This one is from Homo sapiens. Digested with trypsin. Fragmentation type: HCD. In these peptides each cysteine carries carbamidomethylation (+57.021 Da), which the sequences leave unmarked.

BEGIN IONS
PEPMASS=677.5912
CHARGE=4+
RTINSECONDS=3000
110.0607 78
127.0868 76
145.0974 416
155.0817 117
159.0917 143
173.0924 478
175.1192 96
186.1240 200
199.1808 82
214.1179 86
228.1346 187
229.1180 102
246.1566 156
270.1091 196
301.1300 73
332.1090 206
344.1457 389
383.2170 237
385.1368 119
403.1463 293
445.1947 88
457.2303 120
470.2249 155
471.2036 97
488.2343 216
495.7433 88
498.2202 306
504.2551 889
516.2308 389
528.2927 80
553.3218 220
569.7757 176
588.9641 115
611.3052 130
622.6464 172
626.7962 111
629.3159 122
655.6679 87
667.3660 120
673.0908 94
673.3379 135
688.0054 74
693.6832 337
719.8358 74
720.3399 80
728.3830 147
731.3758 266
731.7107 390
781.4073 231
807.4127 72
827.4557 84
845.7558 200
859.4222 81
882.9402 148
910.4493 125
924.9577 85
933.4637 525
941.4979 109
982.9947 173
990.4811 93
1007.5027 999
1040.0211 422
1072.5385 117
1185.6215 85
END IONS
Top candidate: ATDDLINVTGRLWNMPENNGLHAR
Chance of being right: 0.99
Error: +2.2 ppm; Share of listed intensity explained: 91%; Bond coverage: 19 of 23; Protein match: Lariat debranching enzyme (DBR1, Q9UK59); Stretches of unproven order: A1-T2, G10-L12, G20-L21
Fragment matches:
  145.0974 a2
  155.0817 b2-H2O
  159.0917 W immonium
  173.0924 b2
  175.1192 y1
  186.1240 internal-NV-CO
  214.1179 internal-NV
  228.1346 internal-IN
  229.1180 internal-DL
  246.1566 y2
  270.1091 b3-H2O
  301.1300 internal-WN
  332.1090 internal-TDD
  344.1457 internal-DDL
  383.2170 y3
  385.1368 b4-H2O
  403.1463 b4
  445.1947 internal-TDDL
  457.2303 internal-DDLI
  488.2343 a5
  495.7433 y9-NH3^2+
  498.2202 b5-H2O
  504.2551 y9^2+
  516.2308 b5
  553.3218 y5
  569.7757 y10^2+
  588.9641 y15^3+
  611.3052 b6-H2O
  622.6464 y16^3+
  626.7962 y11^2+
  629.3159 b6
  655.6679 y17^3+
  667.3660 y6
  673.0908 precursor-H2O^4+
  673.3379 precursor-NH3^4+
  693.6832 y18^3+
  719.8358 y12^2+
  720.3399 y12^2+ isotope
  728.3830 b13^2+
  731.3758 y19^3+
  731.7107 y19^3+ isotope
  781.4073 y7
  807.4127 y21^3+
  845.7558 y22^3+
  882.9402 y15^2+
  910.4493 y8
  924.9577 y16-NH3^2+
  933.4637 y16^2+
  982.9947 y17^2+
  990.4811 y9-NH3
  1007.5027 y9
  1040.0211 y18^2+